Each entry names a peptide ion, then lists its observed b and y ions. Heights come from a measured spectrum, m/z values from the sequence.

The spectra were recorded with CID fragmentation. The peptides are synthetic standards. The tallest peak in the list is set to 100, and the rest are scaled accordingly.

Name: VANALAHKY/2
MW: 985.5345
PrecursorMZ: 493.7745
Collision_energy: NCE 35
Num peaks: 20
171.113 18 b_2
182.081 6 y_1
285.156 22 b_3
310.176 35 y_2
339.190 3 b_7^2
351.700 3 y_6^2
356.193 24 b_4
403.238 20 b_8^2
408.722 100 y_7^2
444.240 81 y_8^2
447.235 33 y_3
469.277 18 b_5
518.272 56 y_4
540.314 8 b_6
631.356 53 y_5
677.373 35 b_7
702.393 36 y_6
805.468 15 b_8
816.436 70 y_7
887.473 13 y_8

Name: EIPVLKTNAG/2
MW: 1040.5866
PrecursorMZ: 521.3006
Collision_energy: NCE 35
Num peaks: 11
243.134 6 b_2
362.167 1 y_4
391.245 2 b_7^2
400.237 100 y_8^2
448.266 1 b_8^2
456.779 2 y_9^2
483.785 3 b_9^2
490.262 8 y_5
552.339 1 b_5
603.346 5 y_6
799.467 26 y_8

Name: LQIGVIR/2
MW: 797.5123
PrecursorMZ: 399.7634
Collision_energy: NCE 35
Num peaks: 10
175.119 1 y_1
242.150 62 b_2
288.203 4 y_2
343.221 6 y_6^2
355.234 16 b_3
387.271 2 y_3
444.293 39 y_4
511.324 2 b_5
557.377 100 y_5
685.436 2 y_6

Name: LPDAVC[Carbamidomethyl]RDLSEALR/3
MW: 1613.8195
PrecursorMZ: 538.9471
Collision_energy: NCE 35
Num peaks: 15
211.144 4 b_2
326.171 2 b_3
359.240 4 y_3
464.221 7 b_8^2
480.267 2 y_8^2
488.283 4 y_4
496.277 4 b_5
520.763 9 b_9^2
560.282 11 y_9^2
575.315 11 y_5
609.817 11 y_10^2
645.335 28 y_11^2
688.399 4 y_6
702.849 100 y_12^2
751.375 85 y_13^2

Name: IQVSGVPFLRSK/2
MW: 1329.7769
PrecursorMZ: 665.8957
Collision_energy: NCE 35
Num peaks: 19
242.150 17 b_2
341.218 6 b_3
390.246 5 y_3
428.250 3 b_4
485.272 6 b_5
495.790 1 y_9^2
503.330 2 y_4
545.324 19 y_10^2
549.327 2 b_10^2
584.340 16 b_6
609.354 10 y_11^2
650.398 2 y_5
747.451 100 y_6
846.520 5 y_7
903.541 15 y_8
941.545 2 b_9
990.573 36 y_9
1089.641 33 y_10
1097.647 3 b_10

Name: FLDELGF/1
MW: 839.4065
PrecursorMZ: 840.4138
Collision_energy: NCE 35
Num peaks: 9
261.160 3 b_2
336.192 4 y_3
376.187 22 b_3
465.234 2 y_4
505.229 49 b_4
580.261 11 y_5
618.313 100 b_5
675.335 52 b_6
693.345 7 y_6

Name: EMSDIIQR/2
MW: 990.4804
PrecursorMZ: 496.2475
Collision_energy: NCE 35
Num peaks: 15
175.119 19 y_1
261.090 4 b_2
303.178 63 y_2
322.690 1 y_5^2
366.206 15 y_6^2
416.262 100 y_3
431.726 2 y_7^2
463.149 5 b_4
529.346 19 y_4
576.233 3 b_5
644.373 10 y_5
689.317 2 b_6
731.405 25 y_6
817.376 3 b_7
862.445 2 y_7

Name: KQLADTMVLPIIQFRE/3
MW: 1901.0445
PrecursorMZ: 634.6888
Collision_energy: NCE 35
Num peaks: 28
304.162 4 y_2
346.690 2 y_5^2
394.702 1 b_7^2
441.282 2 b_4
444.236 22 b_8^2
451.230 100 y_3
500.778 59 b_9^2
508.300 22 y_8^2
549.305 8 b_10^2
556.309 3 b_5
557.835 2 y_9^2
579.289 16 y_4
605.847 18 b_11^2
623.355 3 y_10^2
657.357 2 b_6
662.389 16 b_12^2
692.373 16 y_5
726.418 20 b_13^2
731.392 1 y_12^2
788.397 9 b_7
799.952 8 b_14^2
805.457 4 y_6
878.003 61 b_15^2
887.466 39 b_8
902.509 87 y_7
1000.550 47 b_9
1015.594 4 y_8
1210.686 2 b_11